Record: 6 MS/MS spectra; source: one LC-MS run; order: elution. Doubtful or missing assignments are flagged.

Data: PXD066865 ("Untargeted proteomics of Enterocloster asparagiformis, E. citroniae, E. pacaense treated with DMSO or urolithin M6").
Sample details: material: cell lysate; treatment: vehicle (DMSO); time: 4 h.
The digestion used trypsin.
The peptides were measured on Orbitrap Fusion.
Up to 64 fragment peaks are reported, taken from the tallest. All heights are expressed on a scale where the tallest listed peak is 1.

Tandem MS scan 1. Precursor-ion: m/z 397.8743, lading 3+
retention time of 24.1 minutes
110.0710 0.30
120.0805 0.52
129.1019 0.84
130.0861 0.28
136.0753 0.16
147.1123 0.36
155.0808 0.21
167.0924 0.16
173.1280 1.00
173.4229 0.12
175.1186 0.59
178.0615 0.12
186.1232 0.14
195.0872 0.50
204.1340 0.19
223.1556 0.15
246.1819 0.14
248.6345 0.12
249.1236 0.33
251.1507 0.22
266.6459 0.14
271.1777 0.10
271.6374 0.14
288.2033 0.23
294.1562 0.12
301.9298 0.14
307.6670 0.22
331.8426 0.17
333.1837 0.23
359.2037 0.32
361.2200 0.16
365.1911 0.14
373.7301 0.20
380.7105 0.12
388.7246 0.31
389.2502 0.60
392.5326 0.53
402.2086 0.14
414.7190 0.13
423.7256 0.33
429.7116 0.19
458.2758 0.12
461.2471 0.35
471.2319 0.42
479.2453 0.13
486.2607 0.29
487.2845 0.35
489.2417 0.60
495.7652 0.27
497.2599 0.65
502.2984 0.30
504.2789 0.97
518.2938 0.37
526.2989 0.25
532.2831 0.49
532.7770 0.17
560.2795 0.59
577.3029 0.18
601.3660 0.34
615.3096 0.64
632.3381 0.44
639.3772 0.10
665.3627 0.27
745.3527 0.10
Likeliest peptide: TRGSSAQDTIR - 0.99
Monoisotopic mass: 1190.6004 Da
Share of listed intensity explained: 36%
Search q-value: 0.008
Precursor neutral mass: 1190.601 Da
Annotated peaks:
ion	m/z
y1	175.12
y3-H2O^2	186.12
y2-NH3	271.18
b6-H2O^2	271.64
y2	288.20
y5-H2O^2	307.67
y3	389.25
b4	402.21
a5	461.25
b5-H2O	471.23
y4-H2O	486.26
b5	489.24
y4	504.28
a6	532.28
b6	560.28
y5-NH3	615.31
y5	632.34

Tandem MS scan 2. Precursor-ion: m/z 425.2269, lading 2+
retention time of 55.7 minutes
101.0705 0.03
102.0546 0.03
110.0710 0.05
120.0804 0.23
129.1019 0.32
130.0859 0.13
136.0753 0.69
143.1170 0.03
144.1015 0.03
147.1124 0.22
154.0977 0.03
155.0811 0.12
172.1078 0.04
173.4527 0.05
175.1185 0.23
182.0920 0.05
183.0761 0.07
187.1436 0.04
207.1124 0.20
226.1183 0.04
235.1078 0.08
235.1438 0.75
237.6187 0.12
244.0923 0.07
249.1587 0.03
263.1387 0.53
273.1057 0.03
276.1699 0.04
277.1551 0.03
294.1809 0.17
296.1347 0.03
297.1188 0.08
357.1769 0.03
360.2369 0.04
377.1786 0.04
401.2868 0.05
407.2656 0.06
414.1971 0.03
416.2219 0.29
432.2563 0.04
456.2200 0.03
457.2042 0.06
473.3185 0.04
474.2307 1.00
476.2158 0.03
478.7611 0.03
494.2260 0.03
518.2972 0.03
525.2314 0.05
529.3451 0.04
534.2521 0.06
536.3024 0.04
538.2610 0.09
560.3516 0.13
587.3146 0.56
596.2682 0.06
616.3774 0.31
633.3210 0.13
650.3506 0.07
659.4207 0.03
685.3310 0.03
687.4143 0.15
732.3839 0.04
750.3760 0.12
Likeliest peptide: VYLPSDR - 0.80; else QANELFK - 0.15
More than one peptide fits the precursor and some of the fragments.
Precursor neutral mass: 848.439 Da
Annotated peaks (first sequence):
ion	m/z
immonium Y	136.08
y1	175.12
a2	235.14
y4^2	237.62
int YL-CO	249.16
b2	263.14
int YL	277.16
y3	377.18
p-H2O^2	416.22
y4-H2O	456.22
y4-NH3	457.20
y4	474.23
y5	587.31
y6	750.38
Probable co-eluting peptide: YASQLIR, charge 2, m/z 425.74; its peaks: b2 235.11, y3 401.29, y4 529.35, y5 616.38, y6 687.41

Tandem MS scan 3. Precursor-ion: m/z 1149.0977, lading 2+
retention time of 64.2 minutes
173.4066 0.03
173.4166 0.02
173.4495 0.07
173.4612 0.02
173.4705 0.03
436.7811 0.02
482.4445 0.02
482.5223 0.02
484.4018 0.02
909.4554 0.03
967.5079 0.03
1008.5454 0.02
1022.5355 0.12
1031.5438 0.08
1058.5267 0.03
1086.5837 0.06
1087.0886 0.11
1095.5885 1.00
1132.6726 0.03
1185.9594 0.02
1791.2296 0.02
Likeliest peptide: no confident match
Precursor neutral mass: 2296.181 Da

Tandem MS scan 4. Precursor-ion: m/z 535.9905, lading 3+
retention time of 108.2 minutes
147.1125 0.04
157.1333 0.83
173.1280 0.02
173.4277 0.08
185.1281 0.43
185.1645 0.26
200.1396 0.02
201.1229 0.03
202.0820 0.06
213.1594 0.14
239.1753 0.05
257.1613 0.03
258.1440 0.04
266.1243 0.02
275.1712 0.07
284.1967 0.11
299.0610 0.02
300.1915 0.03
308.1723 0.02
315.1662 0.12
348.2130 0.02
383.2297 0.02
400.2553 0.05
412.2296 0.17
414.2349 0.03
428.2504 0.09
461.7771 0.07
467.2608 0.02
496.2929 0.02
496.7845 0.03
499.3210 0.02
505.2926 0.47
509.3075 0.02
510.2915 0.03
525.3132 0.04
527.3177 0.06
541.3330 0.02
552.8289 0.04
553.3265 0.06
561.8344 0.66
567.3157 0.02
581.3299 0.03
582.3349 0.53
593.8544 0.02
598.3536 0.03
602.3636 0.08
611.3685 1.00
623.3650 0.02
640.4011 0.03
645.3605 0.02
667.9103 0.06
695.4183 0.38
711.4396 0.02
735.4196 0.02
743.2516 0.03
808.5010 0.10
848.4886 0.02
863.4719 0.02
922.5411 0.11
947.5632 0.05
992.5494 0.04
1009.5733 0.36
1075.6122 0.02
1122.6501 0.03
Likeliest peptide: unidentified
Precursor neutral mass: 1604.950 Da

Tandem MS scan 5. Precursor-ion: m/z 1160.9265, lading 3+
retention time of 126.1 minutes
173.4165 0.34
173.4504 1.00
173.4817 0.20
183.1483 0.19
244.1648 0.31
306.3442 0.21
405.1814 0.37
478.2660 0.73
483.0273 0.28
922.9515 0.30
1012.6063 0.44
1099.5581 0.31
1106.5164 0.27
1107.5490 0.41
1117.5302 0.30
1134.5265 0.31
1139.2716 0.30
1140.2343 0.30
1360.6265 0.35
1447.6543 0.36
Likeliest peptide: unidentified
Precursor neutral mass: 3479.758 Da

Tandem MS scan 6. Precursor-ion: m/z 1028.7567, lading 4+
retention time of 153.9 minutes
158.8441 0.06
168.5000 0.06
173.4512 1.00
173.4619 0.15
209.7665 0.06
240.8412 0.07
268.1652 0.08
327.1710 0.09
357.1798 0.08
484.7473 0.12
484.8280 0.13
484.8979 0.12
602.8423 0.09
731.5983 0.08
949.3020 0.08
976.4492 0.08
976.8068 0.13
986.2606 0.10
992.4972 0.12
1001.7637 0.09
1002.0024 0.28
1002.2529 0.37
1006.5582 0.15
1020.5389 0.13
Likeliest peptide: not identified
Precursor neutral mass: 4110.998 Da